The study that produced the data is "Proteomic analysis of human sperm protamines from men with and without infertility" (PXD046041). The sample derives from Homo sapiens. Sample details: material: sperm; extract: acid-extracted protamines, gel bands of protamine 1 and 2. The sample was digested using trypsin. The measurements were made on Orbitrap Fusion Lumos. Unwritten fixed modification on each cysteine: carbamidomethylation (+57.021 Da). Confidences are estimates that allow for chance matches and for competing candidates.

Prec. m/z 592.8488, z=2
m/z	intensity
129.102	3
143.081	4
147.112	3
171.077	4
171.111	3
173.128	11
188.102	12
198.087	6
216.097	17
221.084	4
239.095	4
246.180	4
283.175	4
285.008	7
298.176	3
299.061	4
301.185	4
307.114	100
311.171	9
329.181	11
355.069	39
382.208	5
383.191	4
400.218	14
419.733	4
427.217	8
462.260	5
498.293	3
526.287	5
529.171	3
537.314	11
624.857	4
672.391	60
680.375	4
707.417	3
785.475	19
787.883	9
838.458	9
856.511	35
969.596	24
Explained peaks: 147.112 y1 +K | 246.180 y2 +V | 462.260 y4 +TD | 672.391 y6 +PL | 785.475 y7 +I | 856.511 y8 +A | 969.596 y9 +L | 216.097 b2 +NT | 329.181 b3 +L | 400.218 b4 +A | 129.102 y1-H2O | 198.087 b2-H2O | 311.171 b3-H2O | 382.208 b4-H2O | 383.191 b4-NH3 | 188.102 a2 | 301.185 a3 | 427.217 int(PLTD) | 526.287 int(PLTDV)
Candidate: NTLAIPLTDVK 0.99
Molecular formula: C53H93N13O17; Theoretical neutral mass: 1183.6812 Da; Bonds covered: 7 of 10; Protein: Protein-glutamine gamma-glutamyltransferase 4 (TGM4, P49221); Protein positions: 611-621; Precursor neutral mass: 1183.683 Da